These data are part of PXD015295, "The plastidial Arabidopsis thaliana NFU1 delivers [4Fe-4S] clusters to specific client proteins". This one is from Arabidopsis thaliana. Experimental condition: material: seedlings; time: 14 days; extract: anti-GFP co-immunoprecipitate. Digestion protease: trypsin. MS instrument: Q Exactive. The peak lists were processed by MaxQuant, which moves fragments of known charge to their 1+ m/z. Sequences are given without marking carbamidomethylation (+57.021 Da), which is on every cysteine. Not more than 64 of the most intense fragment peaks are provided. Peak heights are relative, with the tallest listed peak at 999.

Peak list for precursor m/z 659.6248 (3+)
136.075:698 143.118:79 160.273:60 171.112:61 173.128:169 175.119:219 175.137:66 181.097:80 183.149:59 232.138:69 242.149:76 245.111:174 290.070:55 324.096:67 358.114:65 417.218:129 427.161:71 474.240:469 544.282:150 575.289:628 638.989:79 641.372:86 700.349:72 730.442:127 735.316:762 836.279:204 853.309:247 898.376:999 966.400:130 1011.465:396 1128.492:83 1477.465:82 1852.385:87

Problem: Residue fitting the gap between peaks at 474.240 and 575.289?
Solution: Spacing 101.049 -> threonine (T), residue mass 101.048.

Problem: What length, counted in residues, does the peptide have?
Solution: Its length is 17 residues.

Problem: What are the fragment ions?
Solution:
175.119,y1
232.138,y2
417.218,y4
474.240,y5
575.289,y6
735.316,y7
898.376,y8
1011.465,y9
853.309,b7
966.400,b8
836.279,b7-NH3
136.075,imm(Y)

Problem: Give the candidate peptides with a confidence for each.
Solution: YNM[Oxidation]NANEILYCTGGQGR
Confidence in the match: confident, 99%
Close rivals: none in contention

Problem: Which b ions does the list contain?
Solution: b7 and b8.

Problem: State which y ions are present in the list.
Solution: y1, y2, y4, y5, y6, y7, y8 and y9.

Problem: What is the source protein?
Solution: 12S seed storage protein CRC (CRC, Q96318), residues 397 to 413 (shared; other genes: 2).

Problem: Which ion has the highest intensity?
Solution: m/z 898.376 is y8: the last 8 residues (YCTGGQGR), charge 1+.